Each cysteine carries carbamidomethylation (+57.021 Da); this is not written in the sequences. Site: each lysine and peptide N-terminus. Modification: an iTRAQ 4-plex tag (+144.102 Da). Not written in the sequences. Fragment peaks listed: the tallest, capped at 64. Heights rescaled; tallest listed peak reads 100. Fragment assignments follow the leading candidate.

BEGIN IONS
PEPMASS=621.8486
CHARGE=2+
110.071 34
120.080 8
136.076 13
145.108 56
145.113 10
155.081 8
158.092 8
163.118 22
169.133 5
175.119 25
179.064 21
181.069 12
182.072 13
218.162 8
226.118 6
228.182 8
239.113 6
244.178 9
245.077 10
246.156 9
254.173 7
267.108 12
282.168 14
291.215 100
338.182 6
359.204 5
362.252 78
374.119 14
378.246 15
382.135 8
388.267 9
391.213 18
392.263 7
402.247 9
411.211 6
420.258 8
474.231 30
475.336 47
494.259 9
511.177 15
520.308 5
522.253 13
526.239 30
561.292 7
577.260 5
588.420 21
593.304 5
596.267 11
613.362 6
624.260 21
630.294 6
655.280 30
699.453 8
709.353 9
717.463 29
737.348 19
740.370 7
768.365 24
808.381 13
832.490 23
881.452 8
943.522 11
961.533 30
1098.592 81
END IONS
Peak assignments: 291.215 is y1+, 362.252 is y2+, 145.108 is cleaved tag, 475.336 is y3+, 110.071 is imm(H), 655.280 is b4+, 526.239 is b3+, 961.533 is y7+, 717.463 is y5+, 768.365 is b5+, 832.490 is y6+, 588.420 is y4+, 374.119 is int. EDE, 282.168 is b1+, 943.522 is y7-H2O+, 245.077 is int. ED, 881.452 is b6+, 699.453 is y5-H2O+, 254.173 is a1+, 740.370 is a5+, 411.211 is b2+
Top hit: HEDELLAK
Confidence: very strong, 99%
Modified residues: only the fixed ones
Calculated mass: 1241.6859 Da
Mass error: -2.6 ppm
Bond coverage: 7 of 7
Order not fixed by the main ion series: none

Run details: Sample: Mus musculus. Sample details: material: sperm; itraq mix: Cmtm4 knockout and wild type. The digestion used trypsin. Instrument for these spectra: Q Exactive.